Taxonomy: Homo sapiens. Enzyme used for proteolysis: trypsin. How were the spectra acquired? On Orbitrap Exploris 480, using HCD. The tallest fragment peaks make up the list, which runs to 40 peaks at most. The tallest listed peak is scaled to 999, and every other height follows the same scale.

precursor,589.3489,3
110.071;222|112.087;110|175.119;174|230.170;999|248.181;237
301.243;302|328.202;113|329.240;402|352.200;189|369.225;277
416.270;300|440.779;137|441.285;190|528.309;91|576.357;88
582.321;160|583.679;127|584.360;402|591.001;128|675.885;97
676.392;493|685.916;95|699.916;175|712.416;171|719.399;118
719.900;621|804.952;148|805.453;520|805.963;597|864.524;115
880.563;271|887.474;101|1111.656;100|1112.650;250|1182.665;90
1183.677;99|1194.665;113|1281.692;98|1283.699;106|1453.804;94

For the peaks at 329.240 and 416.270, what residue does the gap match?
The spacing comes out at 87.030. That corresponds to serine (S), residue mass 87.032.

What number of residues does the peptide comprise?
The peptide is 14 residues long.

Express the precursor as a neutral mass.
Subtract 1.00728 from the m/z and multiply the result by 3: 1765.025 Da.

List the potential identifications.
[TMT6plex]-VSPAAGSSPGK[TMT6plex]PPR
Assignment confidence: firm, 99%

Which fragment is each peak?
imm. R-NH3: 112.09
y1: 175.12
cleaved tag: 230.17
a1: 301.24
b1: 329.24
y3-NH3: 352.20
y3: 369.23
b2: 416.27
y6++: 440.78
prec-NH3+++: 583.68
b4: 584.36
y12++: 675.89
b6: 712.42
y13++: 719.40
y6: 880.56
y9: 1111.66
y10: 1182.67
y10 iso1: 1183.68